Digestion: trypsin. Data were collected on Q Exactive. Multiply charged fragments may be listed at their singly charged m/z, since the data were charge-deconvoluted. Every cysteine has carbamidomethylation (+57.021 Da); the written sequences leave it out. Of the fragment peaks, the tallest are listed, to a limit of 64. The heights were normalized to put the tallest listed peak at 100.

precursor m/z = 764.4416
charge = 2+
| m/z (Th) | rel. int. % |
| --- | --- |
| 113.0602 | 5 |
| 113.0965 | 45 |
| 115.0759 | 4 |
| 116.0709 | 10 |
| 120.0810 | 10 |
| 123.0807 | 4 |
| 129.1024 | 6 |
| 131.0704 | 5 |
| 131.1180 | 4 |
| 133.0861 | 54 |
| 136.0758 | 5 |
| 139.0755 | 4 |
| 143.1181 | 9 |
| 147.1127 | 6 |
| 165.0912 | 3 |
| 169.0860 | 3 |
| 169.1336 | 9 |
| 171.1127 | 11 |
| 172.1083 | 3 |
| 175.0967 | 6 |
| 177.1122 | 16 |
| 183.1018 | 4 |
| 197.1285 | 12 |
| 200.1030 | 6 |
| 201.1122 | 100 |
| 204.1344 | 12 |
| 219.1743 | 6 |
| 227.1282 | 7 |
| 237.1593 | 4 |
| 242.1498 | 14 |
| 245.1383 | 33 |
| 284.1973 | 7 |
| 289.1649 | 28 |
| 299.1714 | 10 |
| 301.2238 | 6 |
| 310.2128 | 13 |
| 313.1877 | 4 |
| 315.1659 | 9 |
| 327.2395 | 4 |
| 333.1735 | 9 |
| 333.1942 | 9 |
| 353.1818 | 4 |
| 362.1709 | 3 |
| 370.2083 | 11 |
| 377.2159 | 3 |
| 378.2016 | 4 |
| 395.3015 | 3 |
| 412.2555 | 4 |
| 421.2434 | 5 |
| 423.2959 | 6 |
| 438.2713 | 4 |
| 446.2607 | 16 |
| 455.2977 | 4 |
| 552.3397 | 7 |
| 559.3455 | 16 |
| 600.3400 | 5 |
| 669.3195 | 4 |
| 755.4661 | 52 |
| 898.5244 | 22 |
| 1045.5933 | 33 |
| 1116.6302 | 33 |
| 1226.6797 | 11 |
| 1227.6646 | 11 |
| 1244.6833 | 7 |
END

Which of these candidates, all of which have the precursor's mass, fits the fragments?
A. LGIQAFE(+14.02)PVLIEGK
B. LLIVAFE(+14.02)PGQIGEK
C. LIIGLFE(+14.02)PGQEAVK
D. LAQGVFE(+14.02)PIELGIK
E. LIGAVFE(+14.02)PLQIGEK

A - LGIQAFE(+14.02)PVLIEGK.

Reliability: fairly confident, 90%
Peak assignments: 755.4661 is y7; 1045.5933 is y9; 1116.6302 is y10; 898.5244 is y8; 559.3455 is y5; 446.2607 is y4; 310.2128 is internal PVL; 204.1344 is y2; 1226.6797 is y11-H2O; 1227.6646 is y11-NH3; 171.1127 is b2; 370.2083 is internal GIQA; 299.1714 is internal GIQ; 120.0810 is immonium F; 315.1659 is y3-H2O; 143.1181 is a2; 333.1735 is y3; 284.1973 is b3; 1244.6833 is y11; 552.3397 is internal PVLIE; 129.1024 is y1-H2O; 147.1127 is y1; 423.2959 is internal PVLI; 412.2555 is b4; 313.1877 is internal IQA; 362.1709 is internal AFE(+14.02)